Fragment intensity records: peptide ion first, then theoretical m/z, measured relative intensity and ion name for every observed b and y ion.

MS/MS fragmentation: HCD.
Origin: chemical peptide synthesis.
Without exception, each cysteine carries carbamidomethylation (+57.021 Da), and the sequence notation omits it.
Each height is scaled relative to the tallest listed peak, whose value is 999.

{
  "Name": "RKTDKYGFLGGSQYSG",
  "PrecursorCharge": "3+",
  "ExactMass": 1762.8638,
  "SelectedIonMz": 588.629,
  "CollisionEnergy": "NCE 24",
  "peaks": [[163.071,350,"y2"],[326.135,80,"y3"],[498.767,30,"b8²⁺"],[501.278,30,"b4"],[555.309,60,"b9²⁺"],[583.819,10,"b10²⁺"],[612.330,30,"b11²⁺"],[655.846,80,"b12²⁺"],[719.875,999,"b13²⁺"],[801.407,769,"b14²⁺"],[844.923,10,"b15²⁺"]]
}

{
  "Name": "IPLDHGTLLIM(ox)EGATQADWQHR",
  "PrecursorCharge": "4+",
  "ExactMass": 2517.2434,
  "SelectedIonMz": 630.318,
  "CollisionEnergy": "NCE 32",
  "peaks": [[175.119,267,"y1"],[211.144,183,"b2"],[312.178,183,"y2"],[313.662,42,"y4²⁺"],[367.695,183,"b7²⁺"],[406.694,56,"y6²⁺"],[424.237,169,"b8²⁺"],[440.236,225,"y3"],[480.779,84,"b9²⁺"],[520.240,70,"y13³⁺"],[521.247,70,"y8²⁺"],[556.765,70,"y9²⁺"],[585.276,408,"y10²⁺"],[626.316,394,"y4"],[649.797,295,"y11²⁺"],[723.315,647,"y12²⁺"],[734.383,450,"b7"],[741.343,549,"y5"],[779.857,183,"y13²⁺"],[812.380,732,"y6"],[847.467,999,"b8"],[940.438,281,"y7"],[960.551,703,"b9"],[1041.486,324,"y8"],[1169.545,225,"y10"],[1298.587,70,"y11"]]
}

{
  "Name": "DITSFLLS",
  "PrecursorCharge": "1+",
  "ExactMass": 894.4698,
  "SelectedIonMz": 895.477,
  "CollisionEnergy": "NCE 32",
  "peaks": [[219.134,138,"y2"],[229.118,999,"b2"],[330.166,400,"b3"],[417.198,138,"b4"],[564.266,784,"b5"],[677.350,277,"b6"]]
}

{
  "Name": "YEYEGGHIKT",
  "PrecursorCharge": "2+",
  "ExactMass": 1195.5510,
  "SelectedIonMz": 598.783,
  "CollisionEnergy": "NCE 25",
  "peaks": [[120.066,30,"y1"],[248.160,180,"y2"],[293.113,749,"b2"],[361.245,40,"y3"],[452.730,220,"y8²⁺"],[456.177,80,"b3"],[498.303,20,"y4"],[517.251,70,"y9²⁺"],[539.254,200,"b9²⁺"],[555.325,20,"y5"],[585.219,50,"b4"],[612.346,210,"y6"],[741.389,230,"y7"],[836.321,90,"b7"],[904.452,999,"y8"],[949.405,170,"b8"],[1033.495,140,"y9"],[1077.500,10,"b9"]]
}

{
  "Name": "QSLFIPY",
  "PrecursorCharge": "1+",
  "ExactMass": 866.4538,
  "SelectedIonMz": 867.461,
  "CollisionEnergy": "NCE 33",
  "peaks": [[216.098,340,"b2"],[279.134,539,"y2"],[329.182,999,"b3"],[392.218,140,"y3"],[476.250,849,"b4"],[589.334,120,"b5"]]
}

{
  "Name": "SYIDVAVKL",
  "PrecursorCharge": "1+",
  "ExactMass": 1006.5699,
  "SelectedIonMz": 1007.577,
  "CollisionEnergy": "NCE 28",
  "peaks": [[251.103,190,"b2"],[260.197,290,"y2"],[359.265,220,"y3"],[364.187,110,"b3"],[430.302,330,"y4"],[479.214,490,"b4"],[529.371,170,"y5"],[578.282,410,"b5"],[644.398,110,"y6"],[649.319,999,"b6"],[748.388,420,"b7"],[757.482,80,"y7"],[876.483,50,"b8"]]
}

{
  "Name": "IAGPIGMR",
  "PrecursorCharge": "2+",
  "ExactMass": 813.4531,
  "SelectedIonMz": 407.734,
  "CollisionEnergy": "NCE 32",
  "peaks": [[175.119,120,"y1"],[185.128,240,"b2"],[242.150,60,"b3"],[287.163,190,"y5²⁺"],[306.159,20,"y2"],[315.673,40,"y6²⁺"],[339.203,10,"b4"],[363.181,310,"y3"],[476.265,200,"y4"],[573.318,180,"y5"],[630.339,999,"y6"],[701.376,869,"y7"]]
}